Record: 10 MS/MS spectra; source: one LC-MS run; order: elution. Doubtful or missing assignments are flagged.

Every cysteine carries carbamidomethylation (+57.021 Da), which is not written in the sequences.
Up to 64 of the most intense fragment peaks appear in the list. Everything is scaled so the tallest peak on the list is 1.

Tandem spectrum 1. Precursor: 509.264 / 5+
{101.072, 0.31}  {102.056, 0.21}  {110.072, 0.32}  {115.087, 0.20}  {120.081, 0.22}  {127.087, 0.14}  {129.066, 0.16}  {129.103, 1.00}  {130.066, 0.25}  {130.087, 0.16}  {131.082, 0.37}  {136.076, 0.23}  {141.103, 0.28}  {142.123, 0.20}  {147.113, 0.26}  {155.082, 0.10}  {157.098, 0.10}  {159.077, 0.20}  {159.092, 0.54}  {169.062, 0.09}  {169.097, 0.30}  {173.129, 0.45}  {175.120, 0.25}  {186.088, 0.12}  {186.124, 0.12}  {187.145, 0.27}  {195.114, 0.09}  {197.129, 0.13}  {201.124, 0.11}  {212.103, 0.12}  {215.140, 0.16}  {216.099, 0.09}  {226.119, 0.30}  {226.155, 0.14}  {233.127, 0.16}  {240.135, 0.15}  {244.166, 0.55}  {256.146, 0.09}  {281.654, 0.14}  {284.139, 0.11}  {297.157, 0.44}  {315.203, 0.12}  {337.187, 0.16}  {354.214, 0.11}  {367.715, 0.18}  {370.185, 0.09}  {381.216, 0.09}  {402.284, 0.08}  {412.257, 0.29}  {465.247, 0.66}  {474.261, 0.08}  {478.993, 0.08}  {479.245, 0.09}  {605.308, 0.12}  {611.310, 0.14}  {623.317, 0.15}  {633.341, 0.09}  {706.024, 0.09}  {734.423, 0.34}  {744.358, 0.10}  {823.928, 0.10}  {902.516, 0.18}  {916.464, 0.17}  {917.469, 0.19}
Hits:
* LTVGGPWGQSQEKEKGDKNSATPK | high
Fragment matches: {"immonium Q": 101.072, "immonium E": 102.056, "y1-H2O": 129.103, "y1-NH3": 130.087, "y1": 147.113, "immonium W": 159.092, "a2": 187.145, "b2-H2O": 197.129, "b2": 215.140, "y2-H2O": 226.155, "y2": 244.166, "y17(3+)": 611.310, "y15(2+)": 823.928, "y17(2+)": 916.464, "y9": 917.469}

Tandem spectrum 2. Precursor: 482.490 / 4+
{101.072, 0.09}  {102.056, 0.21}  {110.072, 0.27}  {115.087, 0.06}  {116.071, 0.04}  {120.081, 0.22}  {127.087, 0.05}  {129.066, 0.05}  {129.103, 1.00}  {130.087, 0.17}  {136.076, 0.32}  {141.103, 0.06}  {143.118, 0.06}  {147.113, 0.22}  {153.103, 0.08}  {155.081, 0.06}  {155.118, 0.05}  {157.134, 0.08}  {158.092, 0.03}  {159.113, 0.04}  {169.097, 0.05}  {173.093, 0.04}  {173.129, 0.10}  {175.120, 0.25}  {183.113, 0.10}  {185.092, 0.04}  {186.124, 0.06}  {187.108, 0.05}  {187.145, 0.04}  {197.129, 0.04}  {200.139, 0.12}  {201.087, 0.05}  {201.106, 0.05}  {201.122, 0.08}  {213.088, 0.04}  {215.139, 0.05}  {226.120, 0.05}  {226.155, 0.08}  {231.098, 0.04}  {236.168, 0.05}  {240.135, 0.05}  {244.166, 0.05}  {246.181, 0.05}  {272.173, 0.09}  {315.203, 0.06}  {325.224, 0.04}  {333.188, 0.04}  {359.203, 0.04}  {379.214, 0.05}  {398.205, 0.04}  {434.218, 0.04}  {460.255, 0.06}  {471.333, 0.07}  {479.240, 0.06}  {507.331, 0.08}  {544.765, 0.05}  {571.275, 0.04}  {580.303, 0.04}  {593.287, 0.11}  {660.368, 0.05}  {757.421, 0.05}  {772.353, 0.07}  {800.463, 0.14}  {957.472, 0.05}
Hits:
* VTEAEIVPMGKNSHCVR | high
Fragment matches: {"immonium E": 102.056, "immonium H": 110.072, "y1-NH3": 158.092, "a2": 173.129, "y1": 175.120, "b2-H2O": 183.113, "b2": 201.122, "y3": 434.218, "y8(2+)": 479.240, "y9(2+)": 544.765, "y4": 571.275, "y10(2+)": 593.287, "y6": 772.353, "y8": 957.472}

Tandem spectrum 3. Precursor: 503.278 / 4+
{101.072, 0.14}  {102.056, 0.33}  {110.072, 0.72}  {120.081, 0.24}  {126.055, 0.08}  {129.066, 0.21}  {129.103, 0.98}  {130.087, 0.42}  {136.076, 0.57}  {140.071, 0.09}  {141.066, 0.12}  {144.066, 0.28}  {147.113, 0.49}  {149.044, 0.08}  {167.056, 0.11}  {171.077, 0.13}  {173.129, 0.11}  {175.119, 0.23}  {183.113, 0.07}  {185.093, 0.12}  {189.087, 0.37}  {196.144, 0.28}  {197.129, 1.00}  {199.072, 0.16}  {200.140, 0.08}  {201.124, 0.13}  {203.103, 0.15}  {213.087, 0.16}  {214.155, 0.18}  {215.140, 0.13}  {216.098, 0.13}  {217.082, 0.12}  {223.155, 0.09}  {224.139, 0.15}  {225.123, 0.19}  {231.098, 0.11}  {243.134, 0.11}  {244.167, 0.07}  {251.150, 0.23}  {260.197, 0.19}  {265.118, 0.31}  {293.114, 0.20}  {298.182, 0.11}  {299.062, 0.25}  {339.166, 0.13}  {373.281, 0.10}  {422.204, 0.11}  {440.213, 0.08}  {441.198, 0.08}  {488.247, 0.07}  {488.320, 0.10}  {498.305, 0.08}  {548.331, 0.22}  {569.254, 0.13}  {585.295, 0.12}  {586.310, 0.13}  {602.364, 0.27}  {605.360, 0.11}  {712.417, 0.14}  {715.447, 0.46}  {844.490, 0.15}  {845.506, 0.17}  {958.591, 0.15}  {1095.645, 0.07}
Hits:
* QLDTETNLHLNTKELLK | high
Fragment matches: {"a1": 101.072, "immonium E": 102.056, "immonium H": 110.072, "y1-H2O": 129.103, "y1-NH3": 130.087, "y1": 147.113, "a2": 214.155, "b2-H2O": 224.139, "b2-NH3": 225.123, "y2": 260.197, "b3-H2O": 339.166, "y3": 373.281, "b4-H2O": 440.213, "b4-NH3": 441.198, "y9(2+)": 548.331, "b5-H2O": 569.254, "y12(2+)": 712.417, "y7": 845.506, "y8": 958.591, "y9": 1095.645}

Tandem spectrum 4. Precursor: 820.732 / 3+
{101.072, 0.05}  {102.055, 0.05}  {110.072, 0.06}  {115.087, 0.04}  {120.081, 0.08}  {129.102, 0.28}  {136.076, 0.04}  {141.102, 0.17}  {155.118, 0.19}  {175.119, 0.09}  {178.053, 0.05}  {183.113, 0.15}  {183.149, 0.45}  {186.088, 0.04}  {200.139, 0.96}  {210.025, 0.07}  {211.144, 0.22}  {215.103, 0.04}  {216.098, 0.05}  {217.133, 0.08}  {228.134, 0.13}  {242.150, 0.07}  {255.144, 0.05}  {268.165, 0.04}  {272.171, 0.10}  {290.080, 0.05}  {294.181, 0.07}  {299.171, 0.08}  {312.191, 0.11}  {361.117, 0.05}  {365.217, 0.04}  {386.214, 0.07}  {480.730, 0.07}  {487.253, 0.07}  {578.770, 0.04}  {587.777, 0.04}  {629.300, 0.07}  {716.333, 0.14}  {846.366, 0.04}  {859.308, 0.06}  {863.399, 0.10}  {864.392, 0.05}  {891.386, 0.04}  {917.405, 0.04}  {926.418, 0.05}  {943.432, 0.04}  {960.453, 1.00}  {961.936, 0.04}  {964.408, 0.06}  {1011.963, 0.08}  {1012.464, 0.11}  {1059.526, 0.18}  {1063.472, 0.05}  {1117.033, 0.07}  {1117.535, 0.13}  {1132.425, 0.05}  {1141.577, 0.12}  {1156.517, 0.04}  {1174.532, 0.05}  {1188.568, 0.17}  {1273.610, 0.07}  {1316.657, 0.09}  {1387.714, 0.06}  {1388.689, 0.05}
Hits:
* NIPLTASSCEAKEVPFSNENPR | very high
Fragment matches: {"immonium E": 102.055, "immonium F": 120.081, "y1": 175.119, "int. IP-CO": 183.149, "a2": 200.139, "int. IP": 211.144, "b2": 228.134, "y2-NH3": 255.144, "y2": 272.171, "int. CE": 290.080, "int. PLT-H2O": 294.181, "int. PLT": 312.191, "int. CEA": 361.117, "y3": 386.214, "y8(2+)": 480.730, "y5": 629.300, "y6": 716.333, "y7-NH3": 846.366, "y7": 863.399, "y16-NH3(2+)": 917.405, "y8-NH3": 943.432, "y8": 960.453, "y18(2+)": 1011.963, "y18(2+)+i": 1012.464, "y9": 1059.526, "y20(2+)": 1117.033, "y20(2+)+i": 1117.535, "y10": 1188.568, "y11": 1316.657}

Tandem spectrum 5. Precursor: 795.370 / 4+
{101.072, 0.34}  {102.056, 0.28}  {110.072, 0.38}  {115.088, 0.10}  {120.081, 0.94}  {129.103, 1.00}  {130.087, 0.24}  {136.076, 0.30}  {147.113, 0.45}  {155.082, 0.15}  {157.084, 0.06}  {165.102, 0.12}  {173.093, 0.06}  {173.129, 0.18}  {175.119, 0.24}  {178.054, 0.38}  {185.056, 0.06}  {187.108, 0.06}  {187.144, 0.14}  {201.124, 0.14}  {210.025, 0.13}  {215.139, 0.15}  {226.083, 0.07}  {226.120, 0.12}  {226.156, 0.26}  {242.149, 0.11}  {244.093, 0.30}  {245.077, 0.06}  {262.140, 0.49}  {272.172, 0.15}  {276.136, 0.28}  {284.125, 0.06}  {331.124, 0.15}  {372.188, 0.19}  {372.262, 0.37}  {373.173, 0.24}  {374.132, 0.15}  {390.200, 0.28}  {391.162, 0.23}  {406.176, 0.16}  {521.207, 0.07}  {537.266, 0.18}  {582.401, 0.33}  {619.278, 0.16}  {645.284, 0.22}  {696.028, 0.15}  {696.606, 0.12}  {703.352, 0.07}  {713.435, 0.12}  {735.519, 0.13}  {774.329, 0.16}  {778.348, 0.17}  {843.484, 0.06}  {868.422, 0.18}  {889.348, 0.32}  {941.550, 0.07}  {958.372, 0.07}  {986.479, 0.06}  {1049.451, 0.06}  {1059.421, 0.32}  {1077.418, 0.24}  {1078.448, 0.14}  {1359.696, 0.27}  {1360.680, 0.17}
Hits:
* TREEEEDSTIEASDQVSDDTVEMPLPKK | high
Fragment matches: {"immonium Q": 101.072, "immonium E": 102.056, "y1-H2O": 129.103, "y1-NH3": 130.087, "y1": 147.113, "int. SDQ": 331.124, "y3": 372.262, "y5": 582.401, "b5": 645.284, "y6": 713.435, "b6": 774.329, "b7": 889.348, "y8": 941.550, "b8-H2O": 958.372, "y18-NH3(2+)": 986.479, "b9-H2O": 1059.421, "b9": 1077.418, "y12": 1359.696}

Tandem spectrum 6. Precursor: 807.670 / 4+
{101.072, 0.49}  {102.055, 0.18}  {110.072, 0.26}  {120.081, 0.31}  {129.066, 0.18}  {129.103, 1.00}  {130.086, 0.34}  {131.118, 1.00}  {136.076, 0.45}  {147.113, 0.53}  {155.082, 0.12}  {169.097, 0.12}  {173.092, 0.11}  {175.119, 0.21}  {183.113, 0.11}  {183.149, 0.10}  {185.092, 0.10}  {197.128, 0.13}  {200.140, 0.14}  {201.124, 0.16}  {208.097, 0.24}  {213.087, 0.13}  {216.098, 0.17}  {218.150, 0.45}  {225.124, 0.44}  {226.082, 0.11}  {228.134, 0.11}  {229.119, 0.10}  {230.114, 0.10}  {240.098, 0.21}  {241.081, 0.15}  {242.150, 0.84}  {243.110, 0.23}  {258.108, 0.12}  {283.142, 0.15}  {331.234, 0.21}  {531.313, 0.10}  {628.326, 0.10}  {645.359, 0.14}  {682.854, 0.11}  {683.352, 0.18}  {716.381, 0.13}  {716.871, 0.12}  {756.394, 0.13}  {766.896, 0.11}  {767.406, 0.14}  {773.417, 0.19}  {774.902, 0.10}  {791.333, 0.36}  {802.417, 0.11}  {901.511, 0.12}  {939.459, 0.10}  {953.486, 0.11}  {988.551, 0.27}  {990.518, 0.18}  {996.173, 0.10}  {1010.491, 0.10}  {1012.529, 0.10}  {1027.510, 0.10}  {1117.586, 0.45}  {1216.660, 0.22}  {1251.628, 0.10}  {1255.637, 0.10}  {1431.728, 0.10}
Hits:
* LQQENSILRDALN(deam)QATSQVESKQNAELAK | very low
* LQQENSILRDALNQATSQVESKQNAELAK with an M+1 precursor | very low
* LQQEN(deam)SILRDALNQATSQVESKQNAELAK | very low
* LQQENSILRDALNQ(deam)ATSQVESKQNAELAK | very low
Fragment matches for the leading candidate: {"immonium Q": 101.072, "immonium E": 102.055, "y1-H2O": 129.103, "y1-NH3": 130.086, "y1": 147.113, "y2-H2O": 200.140, "y2-NH3": 201.124, "y2": 218.150, "b2-NH3": 225.124, "b2": 242.150, "y3": 331.234, "y5": 531.313, "y6-NH3": 628.326, "y6": 645.359, "b12-NH3(2+)": 682.854, "b12-NH3(2+)+i": 683.352, "y13(2+)": 716.381, "y7-NH3": 756.394, "y14(2+)": 766.896, "y7": 773.417, "y15(2+)": 802.417, "y8": 901.511, "y26(3+)": 953.486, "y9": 988.551, "y27(3+)": 996.173, "y10": 1117.586, "y11": 1216.660, "b11-NH3": 1251.628}

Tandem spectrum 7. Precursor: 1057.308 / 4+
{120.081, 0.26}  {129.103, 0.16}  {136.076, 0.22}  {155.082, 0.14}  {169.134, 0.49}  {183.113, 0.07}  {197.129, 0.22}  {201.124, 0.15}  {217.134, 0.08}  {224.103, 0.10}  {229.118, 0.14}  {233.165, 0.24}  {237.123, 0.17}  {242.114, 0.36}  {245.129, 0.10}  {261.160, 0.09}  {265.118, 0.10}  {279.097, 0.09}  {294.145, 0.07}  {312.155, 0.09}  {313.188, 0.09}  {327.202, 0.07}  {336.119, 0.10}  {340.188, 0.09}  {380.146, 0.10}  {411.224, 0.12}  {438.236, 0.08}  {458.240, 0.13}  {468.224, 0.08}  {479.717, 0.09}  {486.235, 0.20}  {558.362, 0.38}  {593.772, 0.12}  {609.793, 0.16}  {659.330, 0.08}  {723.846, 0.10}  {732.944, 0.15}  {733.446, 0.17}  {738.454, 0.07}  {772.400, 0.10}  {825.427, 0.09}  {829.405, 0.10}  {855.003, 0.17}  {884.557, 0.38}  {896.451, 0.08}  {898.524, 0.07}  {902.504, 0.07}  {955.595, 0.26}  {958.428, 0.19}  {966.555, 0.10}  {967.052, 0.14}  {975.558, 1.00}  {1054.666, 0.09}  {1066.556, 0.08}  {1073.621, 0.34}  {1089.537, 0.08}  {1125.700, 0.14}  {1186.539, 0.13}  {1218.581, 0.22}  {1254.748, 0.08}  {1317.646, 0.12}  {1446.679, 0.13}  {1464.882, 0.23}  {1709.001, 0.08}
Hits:
* FLPREEGPYEVEVTYDGVPVPGSPFPLEAVAPTKPSKVK | high
Fragment matches: {"immonium F": 120.081, "y1-H2O": 129.103, "immonium Y": 136.076, "int. GP": 155.082, "int. VP-CO": 169.134, "int. VT-H2O": 183.113, "int. VP": 197.129, "int. VT": 201.124, "int. PF-CO": 217.134, "int. PGS-H2O": 224.103, "int. EV": 229.118, "a2": 233.165, "int. TY-CO": 237.123, "int. PGS": 242.114, "int. PF": 245.129, "b2": 261.160, "int. TY": 265.118, "int. YD": 279.097, "int. KPS": 313.188, "int. PTK": 327.202, "int. YDG": 336.119, "int. PLE": 340.188, "int. TYD": 380.146, "int. PLEA": 411.224, "int. PVPGS": 438.236, "int. PGSPF": 486.235, "y5": 558.362, "b10(2+)": 609.793, "b11(2+)": 659.330, "b12(2+)": 723.846, "y14(2+)": 732.944, "y14(2+)+i": 733.446, "b6": 772.400, "y16(2+)": 855.003, "y8": 884.557, "y17(2+)": 898.524, "y9": 955.595, "y19-H2O(2+)": 966.555, "y19-NH3(2+)": 967.052, "y19(2+)": 975.558, "y10": 1054.666, "y21(2+)": 1073.621, "b9": 1089.537, "y11": 1125.700, "b10": 1218.581, "y12": 1254.748, "b11": 1317.646, "b12": 1446.679, "y14": 1464.882, "y16": 1709.001}

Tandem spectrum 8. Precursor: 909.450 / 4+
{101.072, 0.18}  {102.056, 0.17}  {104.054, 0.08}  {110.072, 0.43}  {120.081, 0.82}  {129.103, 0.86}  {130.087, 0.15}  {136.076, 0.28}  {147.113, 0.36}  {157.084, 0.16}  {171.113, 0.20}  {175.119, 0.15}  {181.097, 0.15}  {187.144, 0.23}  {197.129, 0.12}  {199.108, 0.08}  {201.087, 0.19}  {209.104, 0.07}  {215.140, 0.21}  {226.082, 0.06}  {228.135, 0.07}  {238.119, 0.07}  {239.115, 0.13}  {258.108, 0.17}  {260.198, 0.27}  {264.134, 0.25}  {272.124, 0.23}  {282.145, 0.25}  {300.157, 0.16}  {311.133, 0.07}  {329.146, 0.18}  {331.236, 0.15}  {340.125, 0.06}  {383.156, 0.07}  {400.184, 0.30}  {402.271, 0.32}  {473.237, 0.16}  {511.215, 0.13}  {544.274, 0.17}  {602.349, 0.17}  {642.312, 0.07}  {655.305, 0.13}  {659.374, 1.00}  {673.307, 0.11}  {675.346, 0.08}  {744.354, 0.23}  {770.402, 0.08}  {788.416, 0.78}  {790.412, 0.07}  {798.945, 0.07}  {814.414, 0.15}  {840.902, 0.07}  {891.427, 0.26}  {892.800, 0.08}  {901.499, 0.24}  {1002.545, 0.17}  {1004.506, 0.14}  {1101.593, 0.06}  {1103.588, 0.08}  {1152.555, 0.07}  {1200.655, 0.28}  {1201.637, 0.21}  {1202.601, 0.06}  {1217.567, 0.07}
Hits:
* DTKQAEAFLNNQEYVLAHTEMPTTLEGAEAAIK with an M+1 precursor | high
Fragment matches: {"immonium Q": 101.072, "immonium E": 102.056, "immonium M": 104.054, "immonium H": 110.072, "immonium F": 120.081, "y1-H2O": 129.103, "y1-NH3": 130.087, "immonium Y": 136.076, "y1": 147.113, "int. PT-CO": 171.113, "int. PT-H2O": 181.097, "int. TL-CO": 187.144, "int. TL-H2O": 197.129, "int. PT": 199.108, "int. AE": 201.087, "int. AH": 209.104, "int. TL": 215.140, "int. LN": 228.135, "int. HT": 239.115, "int. QE": 258.108, "y2": 260.198, "int. AEA": 272.124, "int. PTT-H2O": 282.145, "int. PTT": 300.157, "int. QAE-H2O": 311.133, "int. QAE": 329.146, "y3": 331.236, "int. QAEA": 400.184, "y4": 402.271, "b4": 473.237, "b5": 544.274, "y6": 602.349, "b6-H2O": 655.305, "y7": 659.374, "b6": 673.307, "b7": 744.354, "y8-H2O": 770.402, "y8": 788.416, "b8": 891.427, "y9": 901.499, "y10": 1002.545, "b9": 1004.506, "y11": 1103.588, "y12": 1200.655, "b21(2+)": 1217.567}

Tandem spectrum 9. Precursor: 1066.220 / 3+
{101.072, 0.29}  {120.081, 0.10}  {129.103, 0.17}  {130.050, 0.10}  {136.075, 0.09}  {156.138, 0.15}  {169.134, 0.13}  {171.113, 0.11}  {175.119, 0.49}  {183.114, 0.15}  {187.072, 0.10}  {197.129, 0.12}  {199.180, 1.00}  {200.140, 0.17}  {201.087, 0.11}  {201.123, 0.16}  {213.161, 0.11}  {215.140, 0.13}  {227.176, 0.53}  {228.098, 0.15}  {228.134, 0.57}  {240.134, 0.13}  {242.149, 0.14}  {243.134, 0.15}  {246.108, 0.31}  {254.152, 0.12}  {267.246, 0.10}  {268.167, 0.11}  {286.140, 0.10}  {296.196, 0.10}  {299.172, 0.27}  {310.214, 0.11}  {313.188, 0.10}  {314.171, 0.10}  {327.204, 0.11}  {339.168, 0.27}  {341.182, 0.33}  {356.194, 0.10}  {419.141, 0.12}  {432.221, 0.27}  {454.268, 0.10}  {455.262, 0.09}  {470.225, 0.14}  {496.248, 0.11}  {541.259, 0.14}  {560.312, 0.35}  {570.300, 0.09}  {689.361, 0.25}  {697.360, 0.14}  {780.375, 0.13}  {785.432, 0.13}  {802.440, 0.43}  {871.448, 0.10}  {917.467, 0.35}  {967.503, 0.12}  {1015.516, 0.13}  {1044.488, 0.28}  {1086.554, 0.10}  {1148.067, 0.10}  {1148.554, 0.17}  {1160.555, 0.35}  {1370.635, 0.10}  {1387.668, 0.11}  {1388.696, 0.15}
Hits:
* LLTGSLEAVQVQVDNLQNLQDDLEKQER with an M+1 precursor | moderate
* LLTGSLEAVQVQVDN(deam)LQNLQDDLEKQER | very low
Fragment matches for the leading candidate: {"immonium Q": 101.072, "y1": 175.119, "a2": 199.180, "b2": 227.176, "int. TGS-H2O": 228.098, "int. TGS": 246.108, "int. AVQ": 299.172, "b3-H2O": 310.214, "int. LEA": 314.171, "int. VQV": 327.204, "int. QVQ": 356.194, "y3": 432.221, "b5-H2O": 454.268, "int. VQVQ": 455.262, "y4": 560.312, "y5": 689.361, "b8": 785.432, "y6": 802.440, "y7": 917.467, "y19-NH3(2+)": 1148.067, "y9": 1160.555, "y11-NH3": 1370.635, "y11": 1387.668}

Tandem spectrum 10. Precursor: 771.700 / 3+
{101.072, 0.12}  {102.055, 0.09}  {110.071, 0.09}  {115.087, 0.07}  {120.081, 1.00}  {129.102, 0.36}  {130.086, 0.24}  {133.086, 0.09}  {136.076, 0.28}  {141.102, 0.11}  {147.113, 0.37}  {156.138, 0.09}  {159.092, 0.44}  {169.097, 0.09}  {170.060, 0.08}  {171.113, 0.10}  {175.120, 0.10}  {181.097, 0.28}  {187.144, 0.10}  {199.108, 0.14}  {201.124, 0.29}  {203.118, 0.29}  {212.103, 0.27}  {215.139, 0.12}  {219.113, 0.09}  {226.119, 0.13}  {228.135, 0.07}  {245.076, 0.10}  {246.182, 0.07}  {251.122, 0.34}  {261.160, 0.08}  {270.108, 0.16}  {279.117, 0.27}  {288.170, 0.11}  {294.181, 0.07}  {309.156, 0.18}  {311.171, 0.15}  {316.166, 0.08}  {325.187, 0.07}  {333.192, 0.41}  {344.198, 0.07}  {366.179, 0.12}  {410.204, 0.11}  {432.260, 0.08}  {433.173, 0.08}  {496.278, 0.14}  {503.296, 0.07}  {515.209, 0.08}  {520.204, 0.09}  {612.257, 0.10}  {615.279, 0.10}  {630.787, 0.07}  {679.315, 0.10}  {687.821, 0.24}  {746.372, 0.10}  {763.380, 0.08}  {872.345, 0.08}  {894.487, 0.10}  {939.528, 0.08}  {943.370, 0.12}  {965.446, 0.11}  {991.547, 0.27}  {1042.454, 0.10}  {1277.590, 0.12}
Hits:
* FMVQ(deam)TIFAPPNTSDMEAVWK | moderate
* FMVQTIFAPPNTSDMEAVWK with an M+1 precursor | very low
A deamidated peptide is hard to tell from a heavier isotope of the unmodified one.
Fragment matches for the leading candidate: {"immonium E": 102.055, "immonium F": 120.081, "y1-H2O": 129.102, "y1-NH3": 130.086, "y1": 147.113, "immonium W": 159.092, "a2": 251.122, "b2": 279.117, "int. PPN": 309.156, "y2-NH3": 316.166, "y2": 333.192, "int. PPNT": 410.204, "y3": 432.260, "y4": 503.296, "int. PNTSD": 515.209, "y11-NH3(2+)": 630.787, "y12-NH3(2+)": 679.315, "y12(2+)": 687.821, "y6": 763.380, "y8": 965.446, "y11": 1277.590}

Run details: Species sampled: Homo sapiens. Recorded for this sample: material: peripheral blood mononuclear cells; treatment: untreated control; extract: nuclear proteins; method: Q Exactive LC-MS/MS. Cleavage enzyme: trypsin. Precursor fragmentation: HCD.